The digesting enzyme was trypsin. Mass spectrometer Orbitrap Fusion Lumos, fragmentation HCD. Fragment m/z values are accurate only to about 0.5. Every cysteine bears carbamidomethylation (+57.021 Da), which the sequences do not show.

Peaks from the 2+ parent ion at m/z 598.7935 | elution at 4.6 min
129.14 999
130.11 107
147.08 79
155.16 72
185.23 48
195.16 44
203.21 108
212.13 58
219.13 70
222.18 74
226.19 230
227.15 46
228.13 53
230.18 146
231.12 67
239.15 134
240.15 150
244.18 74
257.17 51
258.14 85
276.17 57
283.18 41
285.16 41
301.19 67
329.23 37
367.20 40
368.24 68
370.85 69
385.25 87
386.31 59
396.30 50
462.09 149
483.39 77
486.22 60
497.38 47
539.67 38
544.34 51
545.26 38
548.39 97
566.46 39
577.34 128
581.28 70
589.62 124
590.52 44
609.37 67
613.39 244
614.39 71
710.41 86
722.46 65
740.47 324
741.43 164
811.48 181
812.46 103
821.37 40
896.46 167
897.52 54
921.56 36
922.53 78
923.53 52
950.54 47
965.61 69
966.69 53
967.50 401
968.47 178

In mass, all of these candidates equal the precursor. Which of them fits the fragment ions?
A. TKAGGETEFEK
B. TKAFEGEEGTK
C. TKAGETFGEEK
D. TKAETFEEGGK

Answer C: TKAGETFGEEK.

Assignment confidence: almost certain, 99%
Annotated peaks: y1-H2O = 129.14, y9 = 967.50, y9 iso1 = 968.47, y8 = 896.46, b2 = 230.18, p-H2O^2+ = 589.62, y10^2+ = 548.39, y6 = 710.41, y2-H2O = 258.14, y1 = 147.08, y5 = 609.37, b3 = 301.19, b2-H2O = 212.13, y2 = 276.17, y8 iso1 = 897.52, y9-NH3 = 950.54, b3-H2O = 283.18, y7-H2O = 821.37, b9 = 921.56